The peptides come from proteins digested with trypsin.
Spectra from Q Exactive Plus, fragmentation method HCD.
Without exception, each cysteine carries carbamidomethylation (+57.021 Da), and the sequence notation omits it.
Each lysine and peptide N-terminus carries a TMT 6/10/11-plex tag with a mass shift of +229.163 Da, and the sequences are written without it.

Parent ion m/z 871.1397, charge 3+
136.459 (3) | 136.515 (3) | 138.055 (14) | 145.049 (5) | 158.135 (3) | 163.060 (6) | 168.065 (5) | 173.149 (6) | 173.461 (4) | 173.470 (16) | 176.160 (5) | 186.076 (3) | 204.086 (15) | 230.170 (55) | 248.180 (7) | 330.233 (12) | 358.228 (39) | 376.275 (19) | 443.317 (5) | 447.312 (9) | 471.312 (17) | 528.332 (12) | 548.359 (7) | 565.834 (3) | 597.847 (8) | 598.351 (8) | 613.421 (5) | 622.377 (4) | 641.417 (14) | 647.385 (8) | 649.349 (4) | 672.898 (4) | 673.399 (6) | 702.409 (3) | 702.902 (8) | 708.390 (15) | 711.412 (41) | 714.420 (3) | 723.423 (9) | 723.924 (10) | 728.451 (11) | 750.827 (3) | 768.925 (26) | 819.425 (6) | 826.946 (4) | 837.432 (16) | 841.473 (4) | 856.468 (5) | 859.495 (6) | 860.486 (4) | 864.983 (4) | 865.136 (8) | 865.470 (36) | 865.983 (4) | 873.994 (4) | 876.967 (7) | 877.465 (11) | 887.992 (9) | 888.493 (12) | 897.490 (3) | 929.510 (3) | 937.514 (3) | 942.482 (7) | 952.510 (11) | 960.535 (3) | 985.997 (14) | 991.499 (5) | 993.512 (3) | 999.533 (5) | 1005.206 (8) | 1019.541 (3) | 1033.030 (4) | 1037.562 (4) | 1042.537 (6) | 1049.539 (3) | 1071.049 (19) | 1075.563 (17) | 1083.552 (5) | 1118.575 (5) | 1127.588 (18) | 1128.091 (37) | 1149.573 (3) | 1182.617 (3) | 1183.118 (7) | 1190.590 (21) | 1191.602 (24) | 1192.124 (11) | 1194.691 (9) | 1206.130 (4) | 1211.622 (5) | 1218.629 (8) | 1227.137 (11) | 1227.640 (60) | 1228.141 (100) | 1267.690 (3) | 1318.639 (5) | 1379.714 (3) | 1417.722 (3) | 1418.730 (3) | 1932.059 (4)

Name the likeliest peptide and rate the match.
QLGLSMTDDQVKECTAK
Certainty: 99%

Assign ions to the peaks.
230.170 is whole tag, 330.233 is a1, 358.228 is b1, 376.275 is y1, 443.317 is a2, 447.312 is y2, 471.312 is b2, 528.332 is b3, 548.359 is y3, 597.847 is y6^2, 598.351 is y6^2 iso1, 613.421 is a4, 641.417 is b4, 647.385 is y7^2, 702.409 is y8-18^2, 702.902 is y8-17^2, 708.390 is y4, 711.412 is y8^2, 728.451 is b5, 768.925 is y9^2, 819.425 is y5-18, 837.432 is y5, 841.473 is b6-18, 859.495 is b6, 865.136 is parent-18^3, 865.470 is parent-17^3, 876.967 is y11^2, 877.465 is y11^2 iso1, 887.992 is b12^2, 888.493 is b12^2 iso1, 942.482 is y12^2, 952.510 is b13^2, 960.535 is b7, 985.997 is y13^2, 1042.537 is y14^2, 1071.049 is y15^2, 1075.563 is b8, 1118.575 is b16^2, 1127.588 is y16^2, 1128.091 is y16^2 iso1, 1190.590 is b9, 1191.602 is b9 iso1, 1194.691 is y6, 1318.639 is b10, 1417.722 is b11, 1418.730 is b11 iso1

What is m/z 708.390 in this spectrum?
The ion observed at m/z 708.390 is y4. It represents the last 4 residues (CTAK), charge 1+.

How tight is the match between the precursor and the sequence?
The error is +0.3 ppm, given a calculated m/z of 871.1395.